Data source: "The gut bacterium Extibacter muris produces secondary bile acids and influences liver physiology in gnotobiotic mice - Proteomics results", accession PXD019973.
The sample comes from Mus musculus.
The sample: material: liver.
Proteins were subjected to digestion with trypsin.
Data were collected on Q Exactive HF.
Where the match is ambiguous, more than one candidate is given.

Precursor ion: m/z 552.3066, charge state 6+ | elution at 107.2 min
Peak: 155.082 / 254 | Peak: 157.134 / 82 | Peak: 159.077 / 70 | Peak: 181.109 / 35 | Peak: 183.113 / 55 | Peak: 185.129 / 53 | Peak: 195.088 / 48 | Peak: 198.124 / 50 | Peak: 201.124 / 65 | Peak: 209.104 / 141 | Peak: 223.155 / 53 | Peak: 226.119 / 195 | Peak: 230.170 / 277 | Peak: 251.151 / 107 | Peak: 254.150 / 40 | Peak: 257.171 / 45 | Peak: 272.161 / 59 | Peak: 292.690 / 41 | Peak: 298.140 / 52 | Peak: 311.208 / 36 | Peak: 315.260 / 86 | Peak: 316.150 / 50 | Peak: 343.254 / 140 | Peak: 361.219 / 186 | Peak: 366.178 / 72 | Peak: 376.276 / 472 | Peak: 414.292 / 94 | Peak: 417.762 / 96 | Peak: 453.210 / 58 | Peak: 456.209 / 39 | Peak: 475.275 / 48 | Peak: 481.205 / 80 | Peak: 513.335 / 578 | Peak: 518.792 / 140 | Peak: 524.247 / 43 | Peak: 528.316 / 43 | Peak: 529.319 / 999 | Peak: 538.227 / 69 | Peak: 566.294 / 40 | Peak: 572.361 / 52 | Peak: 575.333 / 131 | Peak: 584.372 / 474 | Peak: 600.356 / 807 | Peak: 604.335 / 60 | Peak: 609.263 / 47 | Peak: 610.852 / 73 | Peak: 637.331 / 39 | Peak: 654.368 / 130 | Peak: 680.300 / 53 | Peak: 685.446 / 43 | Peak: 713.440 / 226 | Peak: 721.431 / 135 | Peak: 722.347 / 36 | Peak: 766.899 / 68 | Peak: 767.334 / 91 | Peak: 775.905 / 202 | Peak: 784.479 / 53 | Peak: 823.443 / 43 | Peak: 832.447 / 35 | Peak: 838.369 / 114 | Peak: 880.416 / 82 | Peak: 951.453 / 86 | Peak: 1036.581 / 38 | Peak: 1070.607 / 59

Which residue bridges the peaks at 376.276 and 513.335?
Between the peaks lies a gap of 137.059, matching histidine (H), for which the residue mass is 137.059.

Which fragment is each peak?
m/z 155.082: int PG
m/z 157.134: int AL-CO
m/z 159.077: int AS
m/z 181.109: int HA-CO
m/z 183.113: int LS-H2O
m/z 185.129: int AL
m/z 195.088: int GH
m/z 201.124: int LS
m/z 209.104: int HA
m/z 223.155: int HL-CO
m/z 226.119: int PGA
m/z 230.170: cleaved tag
m/z 251.151: int HL
m/z 254.150: int LAS-H2O
m/z 257.171: y2++
m/z 272.161: int LAS
m/z 292.690: y3++
m/z 298.140: int LSD-H2O
m/z 315.260: a1
m/z 316.150: int LSD
m/z 343.254: b1
m/z 361.219: y4++
m/z 366.178: int HLD
m/z 376.276: y1
m/z 414.292: b2
m/z 417.762: y5++
m/z 453.210: int SDLH
m/z 475.275: y6++
m/z 481.205: int HLDD
m/z 513.335: y2
m/z 518.792: y7++
m/z 529.319: b3
m/z 572.361: a4
m/z 575.333: y8++
m/z 584.372: y3
m/z 600.356: b4
m/z 604.335: b11++
m/z 610.852: y9++
m/z 654.368: y10++
m/z 685.446: a5
m/z 713.440: b5
m/z 721.431: y4
m/z 766.899: b14-H2O++
m/z 775.905: b14++
m/z 784.479: b6
m/z 823.443: b15-H2O++
m/z 832.447: b15++
m/z 1036.581: y7
m/z 1070.607: b10

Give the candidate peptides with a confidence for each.
[TMT6plex]-IADALASAAGHLDDLPGALSALSDLHAHK[TMT6plex]
Assignment confidence: 0.99
Other possibilities: none found